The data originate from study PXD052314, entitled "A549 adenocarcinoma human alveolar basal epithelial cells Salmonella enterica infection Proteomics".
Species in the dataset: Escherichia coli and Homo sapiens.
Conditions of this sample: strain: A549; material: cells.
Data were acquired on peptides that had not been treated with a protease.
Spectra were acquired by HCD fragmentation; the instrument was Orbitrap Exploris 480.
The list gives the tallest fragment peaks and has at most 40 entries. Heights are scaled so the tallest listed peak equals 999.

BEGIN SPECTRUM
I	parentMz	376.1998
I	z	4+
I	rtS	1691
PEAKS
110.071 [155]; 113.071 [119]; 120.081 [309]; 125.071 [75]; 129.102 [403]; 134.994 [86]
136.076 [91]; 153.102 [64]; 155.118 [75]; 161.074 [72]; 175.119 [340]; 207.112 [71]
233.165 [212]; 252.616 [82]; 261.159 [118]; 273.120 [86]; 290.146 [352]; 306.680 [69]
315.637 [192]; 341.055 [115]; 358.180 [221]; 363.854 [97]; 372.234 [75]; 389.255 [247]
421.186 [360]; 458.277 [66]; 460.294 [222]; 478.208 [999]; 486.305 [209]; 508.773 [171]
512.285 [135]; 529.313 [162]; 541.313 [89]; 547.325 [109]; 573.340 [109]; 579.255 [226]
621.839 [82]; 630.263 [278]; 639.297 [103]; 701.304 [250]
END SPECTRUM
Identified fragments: 389.255 y3 +RTL, 486.305 y4 +P, 573.340 y5 +S, 541.313 y10(2+), 110.071 imm. H, 120.081 imm. F
Peptide matches:
1. EGSFGSKHVSPRTL, probable, 90%
Theoretical neutral mass: 1500.7685 Da; Intensity explained: 15%; Cleavages seen: 4 of 13; Protein: DNA replication licensing factor MCM3 (MCM3, P25205); Taxon: Homo sapiens; Precursor neutral mass: 1500.770 Da